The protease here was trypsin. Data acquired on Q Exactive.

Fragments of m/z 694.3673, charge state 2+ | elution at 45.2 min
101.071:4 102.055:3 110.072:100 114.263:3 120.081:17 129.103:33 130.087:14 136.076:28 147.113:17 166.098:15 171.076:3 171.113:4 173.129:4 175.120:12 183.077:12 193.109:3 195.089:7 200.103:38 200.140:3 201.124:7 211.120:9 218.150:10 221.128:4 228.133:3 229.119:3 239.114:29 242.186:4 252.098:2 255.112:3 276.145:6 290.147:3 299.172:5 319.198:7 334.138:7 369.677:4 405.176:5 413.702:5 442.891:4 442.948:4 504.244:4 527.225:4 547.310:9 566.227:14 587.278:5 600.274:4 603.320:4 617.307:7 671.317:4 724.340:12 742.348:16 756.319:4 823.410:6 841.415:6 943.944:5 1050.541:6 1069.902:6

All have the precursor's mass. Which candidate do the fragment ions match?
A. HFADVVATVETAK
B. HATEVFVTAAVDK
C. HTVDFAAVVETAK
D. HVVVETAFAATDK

Candidate C.

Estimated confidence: 99%
Peak labels: 147.113 y1, 218.150 y2, 319.198 y3, 547.310 y5, 1050.541 y10, 239.114 b2, 600.274 b5, 671.317 b6, 742.348 b7, 841.415 b8, 129.103 y1-18, 130.087 y1-17, 200.140 y2-18, 201.124 y2-17, 724.340 b7-18, 823.410 b8-18, 211.120 a2, 171.113 AV internal, 229.119 VE internal, 334.138 DFA internal, 405.176 DFAA internal, 102.055 imm. E, 110.072 imm. H, 120.081 imm. F